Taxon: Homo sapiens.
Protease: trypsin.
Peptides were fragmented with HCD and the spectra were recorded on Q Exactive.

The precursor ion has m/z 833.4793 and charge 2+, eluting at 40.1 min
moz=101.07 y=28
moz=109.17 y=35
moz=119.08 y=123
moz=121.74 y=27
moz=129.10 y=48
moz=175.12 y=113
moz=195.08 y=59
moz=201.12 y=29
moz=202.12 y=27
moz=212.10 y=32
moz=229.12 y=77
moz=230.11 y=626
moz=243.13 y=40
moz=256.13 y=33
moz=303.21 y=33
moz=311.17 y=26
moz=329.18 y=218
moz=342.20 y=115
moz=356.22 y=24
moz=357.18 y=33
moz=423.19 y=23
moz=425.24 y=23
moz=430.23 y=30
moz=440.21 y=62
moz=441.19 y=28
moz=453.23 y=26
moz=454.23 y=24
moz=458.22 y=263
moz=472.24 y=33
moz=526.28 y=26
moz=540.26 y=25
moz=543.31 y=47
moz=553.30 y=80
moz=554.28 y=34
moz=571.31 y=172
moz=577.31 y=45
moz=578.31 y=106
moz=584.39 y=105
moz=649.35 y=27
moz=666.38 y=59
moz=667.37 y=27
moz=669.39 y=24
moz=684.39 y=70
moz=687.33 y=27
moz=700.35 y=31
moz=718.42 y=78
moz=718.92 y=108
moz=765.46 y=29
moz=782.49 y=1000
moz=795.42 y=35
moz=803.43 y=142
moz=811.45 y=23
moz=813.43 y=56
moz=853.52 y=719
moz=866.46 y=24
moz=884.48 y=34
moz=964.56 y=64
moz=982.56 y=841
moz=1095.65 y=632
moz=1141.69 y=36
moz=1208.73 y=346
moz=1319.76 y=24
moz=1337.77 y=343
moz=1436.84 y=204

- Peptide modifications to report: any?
  The answer is no.

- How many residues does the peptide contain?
  15 amino acid residues.

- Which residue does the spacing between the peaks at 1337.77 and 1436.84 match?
  Peak-to-peak difference 99.07; matches valine (V), residue mass 99.07.

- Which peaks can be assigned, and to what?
  175.12 is y(1) +R, 303.21 is y(2) +K, 584.39 is y(5) +PAL, 782.49 is y(7) +PT, 853.52 is y(8) +A, 982.56 is y(9) +E, 1095.65 is y(10) +L, 1208.73 is y(11) +L, 1337.77 is y(12) +E, 669.39 is y(12) 2+, 1436.84 is y(13) +V, 718.92 is y(13) 2+, 230.11 is b(2) +TQ, 329.18 is b(3) +V, 458.22 is b(4) +E, 571.31 is b(5) +L, 684.39 is b(6) +L, 813.43 is b(7) +E, 765.46 is y(7)-NH3, 964.56 is y(9)-H2O, 1319.76 is y(12)-H2O, 212.10 is b(2)-H2O, 311.17 is b(3)-H2O, 440.21 is b(4)-H2O, 441.19 is b(4)-NH3, 553.30 is b(5)-H2O, 554.28 is b(5)-NH3, 666.38 is b(6)-H2O, 667.37 is b(6)-NH3, 795.42 is b(7)-H2O, 866.46 is b(8)-H2O, 202.12 is a(2), 430.23 is a(4), 543.31 is a(5), 201.12 is int. VE-CO, 229.12 is int. VE, 243.13 is int. EL, 342.20 is int. VEL, 356.22 is int. ELL, 357.18 is int. QVE, 101.07 is Q immonium

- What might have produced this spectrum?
  TQVELLEAPTPALKR [99%]

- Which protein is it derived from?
  Glycogen [starch] synthase, muscle (GYS1, P13807), residues 75 to 89.

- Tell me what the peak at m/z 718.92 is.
  The ion observed at m/z 718.92 is y(13) 2+. It represents the last 13 residues (VELLEAPTPALKR), charge 2+.